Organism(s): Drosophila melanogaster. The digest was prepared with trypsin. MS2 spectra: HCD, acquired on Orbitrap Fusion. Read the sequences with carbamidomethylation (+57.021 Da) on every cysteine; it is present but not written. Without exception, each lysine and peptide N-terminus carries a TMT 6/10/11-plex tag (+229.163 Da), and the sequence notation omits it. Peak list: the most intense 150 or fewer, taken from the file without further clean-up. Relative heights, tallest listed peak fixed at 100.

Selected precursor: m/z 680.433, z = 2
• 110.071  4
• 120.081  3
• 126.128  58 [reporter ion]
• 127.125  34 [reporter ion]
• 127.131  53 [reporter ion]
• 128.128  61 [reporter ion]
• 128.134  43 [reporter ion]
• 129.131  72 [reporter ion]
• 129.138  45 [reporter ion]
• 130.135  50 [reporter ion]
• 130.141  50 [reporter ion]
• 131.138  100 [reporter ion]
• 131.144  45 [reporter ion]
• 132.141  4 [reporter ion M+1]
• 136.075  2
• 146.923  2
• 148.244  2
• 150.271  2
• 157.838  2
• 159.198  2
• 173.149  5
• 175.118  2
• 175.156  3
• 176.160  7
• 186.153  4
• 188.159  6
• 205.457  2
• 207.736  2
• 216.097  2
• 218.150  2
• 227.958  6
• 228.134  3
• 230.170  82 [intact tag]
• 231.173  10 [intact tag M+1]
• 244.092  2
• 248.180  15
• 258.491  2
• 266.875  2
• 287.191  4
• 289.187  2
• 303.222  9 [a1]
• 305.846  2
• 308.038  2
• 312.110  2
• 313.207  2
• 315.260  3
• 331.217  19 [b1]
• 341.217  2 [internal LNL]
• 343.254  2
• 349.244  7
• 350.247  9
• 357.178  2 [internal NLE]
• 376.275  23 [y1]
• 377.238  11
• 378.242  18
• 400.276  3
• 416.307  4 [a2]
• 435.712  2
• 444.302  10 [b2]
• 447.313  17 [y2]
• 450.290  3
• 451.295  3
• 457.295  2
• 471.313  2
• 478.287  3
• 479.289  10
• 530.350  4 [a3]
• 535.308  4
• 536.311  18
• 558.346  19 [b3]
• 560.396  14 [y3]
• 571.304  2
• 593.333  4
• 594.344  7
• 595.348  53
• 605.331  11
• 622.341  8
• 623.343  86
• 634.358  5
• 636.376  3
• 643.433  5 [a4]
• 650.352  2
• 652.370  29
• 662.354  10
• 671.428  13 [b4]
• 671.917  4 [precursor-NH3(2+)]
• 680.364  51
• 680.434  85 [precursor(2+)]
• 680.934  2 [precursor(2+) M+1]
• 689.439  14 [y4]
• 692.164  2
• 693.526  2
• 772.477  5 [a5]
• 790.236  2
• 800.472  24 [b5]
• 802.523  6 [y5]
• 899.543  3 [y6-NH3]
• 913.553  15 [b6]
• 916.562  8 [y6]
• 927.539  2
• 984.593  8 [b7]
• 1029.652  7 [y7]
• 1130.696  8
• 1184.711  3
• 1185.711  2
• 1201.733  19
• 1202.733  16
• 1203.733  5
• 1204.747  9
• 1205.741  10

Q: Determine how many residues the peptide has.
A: It has 8 residues.

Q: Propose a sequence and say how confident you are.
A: TLNLELAK
Assignment confidence: confident

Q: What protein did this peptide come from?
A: Not1, isoform H (Not1, A0A0B4LEZ3), residues 1354 to 1361.